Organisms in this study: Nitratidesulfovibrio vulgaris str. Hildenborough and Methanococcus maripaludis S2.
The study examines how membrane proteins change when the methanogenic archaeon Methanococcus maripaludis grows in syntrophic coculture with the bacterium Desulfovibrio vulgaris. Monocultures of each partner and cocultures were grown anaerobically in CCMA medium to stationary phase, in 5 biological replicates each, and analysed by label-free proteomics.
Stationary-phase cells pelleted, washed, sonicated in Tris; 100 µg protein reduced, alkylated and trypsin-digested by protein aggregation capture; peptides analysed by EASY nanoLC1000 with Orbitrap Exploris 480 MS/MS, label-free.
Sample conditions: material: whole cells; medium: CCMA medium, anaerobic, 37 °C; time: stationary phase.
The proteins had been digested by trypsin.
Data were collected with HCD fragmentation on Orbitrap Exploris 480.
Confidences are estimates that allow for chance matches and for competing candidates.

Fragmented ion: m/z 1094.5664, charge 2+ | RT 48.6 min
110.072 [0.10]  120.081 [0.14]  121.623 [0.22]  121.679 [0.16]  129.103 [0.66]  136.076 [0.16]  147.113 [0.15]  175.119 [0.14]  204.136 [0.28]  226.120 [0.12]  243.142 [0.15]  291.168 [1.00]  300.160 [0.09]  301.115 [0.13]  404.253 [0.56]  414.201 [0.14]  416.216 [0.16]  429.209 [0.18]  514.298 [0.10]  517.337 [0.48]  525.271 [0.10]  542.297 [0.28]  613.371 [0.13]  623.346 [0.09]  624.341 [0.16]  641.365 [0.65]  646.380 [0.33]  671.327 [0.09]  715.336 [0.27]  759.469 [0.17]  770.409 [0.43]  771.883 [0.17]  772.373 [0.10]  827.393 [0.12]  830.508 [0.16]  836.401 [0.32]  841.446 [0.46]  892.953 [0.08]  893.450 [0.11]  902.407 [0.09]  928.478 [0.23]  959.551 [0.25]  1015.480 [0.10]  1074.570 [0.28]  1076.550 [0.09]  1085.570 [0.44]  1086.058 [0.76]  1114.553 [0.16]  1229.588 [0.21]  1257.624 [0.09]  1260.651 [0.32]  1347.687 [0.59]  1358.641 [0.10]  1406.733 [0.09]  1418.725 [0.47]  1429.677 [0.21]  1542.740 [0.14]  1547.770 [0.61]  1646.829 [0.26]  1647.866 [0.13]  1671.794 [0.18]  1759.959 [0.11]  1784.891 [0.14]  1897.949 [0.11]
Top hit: KNGELVEASWDEALELISGK
Confidence: 85%
Close rivals: KNGELVEASWDEAIELISGK, 15%
Mass alone cannot separate the I and L versions.
Modifications: none | Theoretical neutral mass: 2187.1059 Da | Error: +5.6 ppm | Share of listed intensity explained: 85% | Cleavages seen: 16 of 19 | Protein match: F420-dependent formate dehydrogenase 1 subunit alpha (fdhA1, Q6LXQ1) | Location: 68-87 | Organism: Methanococcus maripaludis
Peaks accounted for (first sequence): 129.103 y1-H2O, 147.113 y1, 204.136 y2, 226.120 b2-NH3, 291.168 y3, 301.115 NGE internal, 404.253 y4, 414.201 NGEL internal, 429.209 b4, 514.298 a5, 517.337 y5, 525.271 b5-NH3, 542.297 b5, 613.371 a6, 624.341 b6-NH3, 641.365 b6, 646.380 y6, 715.336 b13 2+, 759.469 y7, 770.409 b7, 771.883 b14 2+, 827.393 b15-H2O 2+, 830.508 y8, 836.401 b15 2+, 841.446 b8, 892.953 b16 2+, 893.450 b16 2+ isotope, 928.478 b9, 959.551 y9, 1074.570 y10, 1085.570 precursor-H2O 2+, 1086.058 precursor-NH3 2+, 1114.553 b10, 1229.588 b11, 1260.651 y11, 1347.687 y12, 1358.641 b12, 1418.725 y13, 1429.677 b13, 1542.740 b14, 1547.770 y14, 1646.829 y15, 1671.794 b15, 1784.891 b16, 1897.949 b17